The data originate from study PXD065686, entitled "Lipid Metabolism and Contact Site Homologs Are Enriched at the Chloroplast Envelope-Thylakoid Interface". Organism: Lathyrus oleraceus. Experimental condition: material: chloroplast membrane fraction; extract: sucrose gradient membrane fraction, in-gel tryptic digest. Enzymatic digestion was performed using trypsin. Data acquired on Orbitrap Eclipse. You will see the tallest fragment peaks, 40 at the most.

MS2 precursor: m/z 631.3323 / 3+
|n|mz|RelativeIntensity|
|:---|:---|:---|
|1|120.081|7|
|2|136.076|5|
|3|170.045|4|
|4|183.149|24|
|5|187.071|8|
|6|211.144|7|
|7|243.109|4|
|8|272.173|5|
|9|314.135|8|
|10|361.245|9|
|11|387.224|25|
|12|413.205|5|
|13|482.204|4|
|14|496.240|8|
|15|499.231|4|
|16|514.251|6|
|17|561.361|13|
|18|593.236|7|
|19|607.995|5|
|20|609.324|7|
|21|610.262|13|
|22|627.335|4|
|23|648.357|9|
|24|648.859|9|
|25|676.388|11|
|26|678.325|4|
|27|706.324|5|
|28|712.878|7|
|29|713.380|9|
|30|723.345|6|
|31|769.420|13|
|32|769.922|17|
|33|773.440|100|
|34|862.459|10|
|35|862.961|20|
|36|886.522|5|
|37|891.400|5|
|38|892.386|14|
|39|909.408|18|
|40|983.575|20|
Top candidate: YGFNQIGEPLPDTVTLK
Confidence: secure
Mods: none
Monoisotopic mass: 1890.9727 Da
Mass error: +1.2 ppm
Cleavages seen: 9 of 16
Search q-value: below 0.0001
Source protein: Omega-6 fatty acid desaturase (KIW84_040250, A0A9D4X867)
Order not shown by the fragments: Y1-N4, G7-E8, T13-V14, T15-K17
Ions assigned: [(120.081, "imm. F"), (136.076, "imm. Y"), (183.149, "internal-PL-CO"), (187.071, "internal-GE"), (211.144, "internal-PL"), (243.109, "internal-NQ"), (314.135, "internal-PDT"), (361.245, "y3+"), (387.224, "y7++"), (413.205, "internal-PDTV"), (482.204, "b4+"), (514.251, "internal-PDTVT"), (561.361, "y5+"), (593.236, "b5-NH3+"), (610.262, "b5+"), (627.335, "internal-PDTVTL"), (676.388, "y6+"), (706.324, "b6-NH3+"), (723.345, "b6+"), (773.440, "y7+"), (886.522, "y8+"), (891.400, "b8-H2O+"), (892.386, "b8-NH3+"), (909.408, "b8+"), (983.575, "y9+")]